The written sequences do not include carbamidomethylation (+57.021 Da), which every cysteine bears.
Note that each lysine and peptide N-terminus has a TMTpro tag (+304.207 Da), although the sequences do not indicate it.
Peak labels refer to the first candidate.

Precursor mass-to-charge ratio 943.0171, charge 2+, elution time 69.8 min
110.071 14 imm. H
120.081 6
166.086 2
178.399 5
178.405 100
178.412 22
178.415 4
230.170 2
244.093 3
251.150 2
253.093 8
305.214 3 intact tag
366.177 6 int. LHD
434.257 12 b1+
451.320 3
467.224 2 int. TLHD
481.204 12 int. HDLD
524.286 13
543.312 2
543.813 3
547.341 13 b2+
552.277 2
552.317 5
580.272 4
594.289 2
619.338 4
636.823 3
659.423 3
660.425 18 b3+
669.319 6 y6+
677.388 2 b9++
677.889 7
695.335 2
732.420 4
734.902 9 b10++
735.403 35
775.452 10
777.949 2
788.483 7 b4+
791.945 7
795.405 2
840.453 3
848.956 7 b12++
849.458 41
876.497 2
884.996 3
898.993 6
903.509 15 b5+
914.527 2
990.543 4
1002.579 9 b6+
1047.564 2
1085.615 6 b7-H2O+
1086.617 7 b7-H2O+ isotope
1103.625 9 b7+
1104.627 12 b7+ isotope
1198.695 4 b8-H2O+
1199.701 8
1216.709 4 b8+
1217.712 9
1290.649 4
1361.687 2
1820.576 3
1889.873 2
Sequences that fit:
- EIIQDVTLHDLDVA, 0.99
Mods: only the fixed ones
Chemical formula: C77[13C]7H138N18[15N]2O28
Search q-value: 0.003
Protein: RuvB-like 1 (RUVBL1, Q9Y265)
Residues: 233-246
Order not shown by the fragments: L11-D12, V13-A14

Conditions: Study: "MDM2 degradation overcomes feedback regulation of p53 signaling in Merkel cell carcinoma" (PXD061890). The sample originates from Homo sapiens. Proteins were proteolysed with trypsin. Instrument and fragmentation method: Orbitrap Fusion Lumos, HCD.